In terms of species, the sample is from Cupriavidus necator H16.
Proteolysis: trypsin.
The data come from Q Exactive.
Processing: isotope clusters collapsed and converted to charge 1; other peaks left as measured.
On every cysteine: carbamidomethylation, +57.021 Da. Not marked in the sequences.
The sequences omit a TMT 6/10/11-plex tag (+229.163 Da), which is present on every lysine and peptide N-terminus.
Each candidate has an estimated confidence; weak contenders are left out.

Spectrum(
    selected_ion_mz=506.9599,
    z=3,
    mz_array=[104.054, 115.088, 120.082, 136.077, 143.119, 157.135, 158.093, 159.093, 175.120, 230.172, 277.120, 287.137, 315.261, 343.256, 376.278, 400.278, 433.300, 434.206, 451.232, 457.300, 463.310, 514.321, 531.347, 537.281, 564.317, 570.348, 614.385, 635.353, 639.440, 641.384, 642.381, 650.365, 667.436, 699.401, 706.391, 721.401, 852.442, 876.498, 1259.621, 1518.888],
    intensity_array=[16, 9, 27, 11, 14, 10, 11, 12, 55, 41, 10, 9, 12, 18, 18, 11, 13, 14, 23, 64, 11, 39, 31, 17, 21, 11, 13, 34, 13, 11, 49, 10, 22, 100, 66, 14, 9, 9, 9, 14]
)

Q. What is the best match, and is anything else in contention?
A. GLGPIMAIYQAR
Chance of being right: 0.98

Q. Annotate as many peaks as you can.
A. Imm-M = 104.05; Imm-Y = 136.08; y1-NH3 = 158.09; y1 = 175.12; whole tag = 230.17; b2 = 400.28; b3 = 457.30; y4 = 537.28; a5 = 639.44; y5 = 650.37; b5 = 667.44; y6 = 721.40; y7 = 852.44

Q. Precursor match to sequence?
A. The calculated m/z comes out at 506.9603, for an error of -0.8 ppm.

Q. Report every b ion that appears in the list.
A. b2, b3 and b5.